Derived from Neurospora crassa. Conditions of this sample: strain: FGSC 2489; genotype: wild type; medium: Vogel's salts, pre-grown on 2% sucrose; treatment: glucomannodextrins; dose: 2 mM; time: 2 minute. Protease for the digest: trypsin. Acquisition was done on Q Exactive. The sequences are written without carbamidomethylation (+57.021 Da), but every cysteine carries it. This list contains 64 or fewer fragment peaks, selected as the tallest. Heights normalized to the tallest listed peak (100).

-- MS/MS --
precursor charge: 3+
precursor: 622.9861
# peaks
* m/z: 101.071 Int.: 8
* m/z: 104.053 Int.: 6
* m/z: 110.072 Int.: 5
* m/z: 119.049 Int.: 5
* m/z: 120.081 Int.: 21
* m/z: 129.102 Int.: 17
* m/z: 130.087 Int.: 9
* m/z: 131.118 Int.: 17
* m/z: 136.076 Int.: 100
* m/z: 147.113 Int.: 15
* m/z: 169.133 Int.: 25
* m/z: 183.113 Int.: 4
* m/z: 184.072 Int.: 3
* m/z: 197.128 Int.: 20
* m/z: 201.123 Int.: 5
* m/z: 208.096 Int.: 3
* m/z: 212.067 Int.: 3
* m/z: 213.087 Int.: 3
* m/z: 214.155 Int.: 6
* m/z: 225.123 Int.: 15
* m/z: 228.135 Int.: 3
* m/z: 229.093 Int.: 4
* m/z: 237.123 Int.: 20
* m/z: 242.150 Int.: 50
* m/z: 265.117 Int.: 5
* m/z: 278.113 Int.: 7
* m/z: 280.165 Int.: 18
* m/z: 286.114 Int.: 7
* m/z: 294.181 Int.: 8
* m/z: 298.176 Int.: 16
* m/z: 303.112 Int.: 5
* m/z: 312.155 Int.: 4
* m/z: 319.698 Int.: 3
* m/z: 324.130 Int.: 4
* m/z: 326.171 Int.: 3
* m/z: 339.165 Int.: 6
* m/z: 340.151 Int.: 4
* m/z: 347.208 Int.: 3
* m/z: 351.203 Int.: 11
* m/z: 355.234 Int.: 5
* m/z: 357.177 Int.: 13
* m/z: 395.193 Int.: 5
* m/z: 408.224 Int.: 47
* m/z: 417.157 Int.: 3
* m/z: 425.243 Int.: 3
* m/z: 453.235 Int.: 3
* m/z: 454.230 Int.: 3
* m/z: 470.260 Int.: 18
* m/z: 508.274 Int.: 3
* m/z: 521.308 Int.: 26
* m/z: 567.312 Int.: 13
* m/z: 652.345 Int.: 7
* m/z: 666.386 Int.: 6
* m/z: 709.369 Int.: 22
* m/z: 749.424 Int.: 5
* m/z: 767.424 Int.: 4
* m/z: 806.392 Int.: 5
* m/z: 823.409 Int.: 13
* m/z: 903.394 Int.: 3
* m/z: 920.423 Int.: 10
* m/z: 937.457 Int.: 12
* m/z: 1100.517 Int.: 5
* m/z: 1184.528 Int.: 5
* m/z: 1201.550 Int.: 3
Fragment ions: 147.113 is y(1) +K | 294.181 is y(2) +F | 351.203 is y(3) +G | 408.224 is y(4) +G | 521.308 is y(5) +I | 652.345 is y(6) +M | 709.369 is y(7) +G | 823.409 is y(8) +N | 937.457 is y(9) +N | 1100.517 is y(10) +Y | 242.150 is b(2) +IQ | 355.234 is b(3) +L | 470.260 is b(4) +D | 567.312 is b(5) +P | 666.386 is b(6) +V | 767.424 is b(7) +T | 129.102 is y(1)-H2O | 130.087 is y(1)-NH3 | 806.392 is y(8)-NH3 | 920.423 is y(9)-NH3 | 1184.528 is y(11)-NH3 | 225.123 is b(2)-NH3 | 453.235 is b(4)-NH3 | 749.424 is b(7)-H2O | 214.155 is a(2) | 169.133 is PV-CO internal | 183.113 is VT-H2O internal | 197.128 is PV internal | 201.123 is VT internal | 213.087 is DP internal | 228.135 is IGG internal | 229.093 is NN internal | 237.123 is TY-CO internal | 265.117 is TY internal | 278.113 is YN internal | 280.165 is PVT-H2O internal | 286.114 is NNG internal | 298.176 is PVT internal | 303.112 is NGM internal | 312.155 is DPV internal | 326.171 is LDP internal | 357.177 is QLD internal | 417.157 is NNGM internal | 454.230 is QLDP internal | 101.071 is Imm-Q | 104.053 is Imm-M | 120.081 is Imm-F | 136.076 is Imm-Y
Putative peptide: IQLDPVTYNNGMIGGFK
Confidence in the match: 99%
Alternative assignments: none
Modifications: none
Chemical formula: C84H131N21O25S
Calculated monoisotopic mass: 1865.9346 Da
Precursor mass error: +1.0 ppm
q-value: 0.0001
Neutral mass: 1865.936 Da
Stretches of unproven order: I1-Q2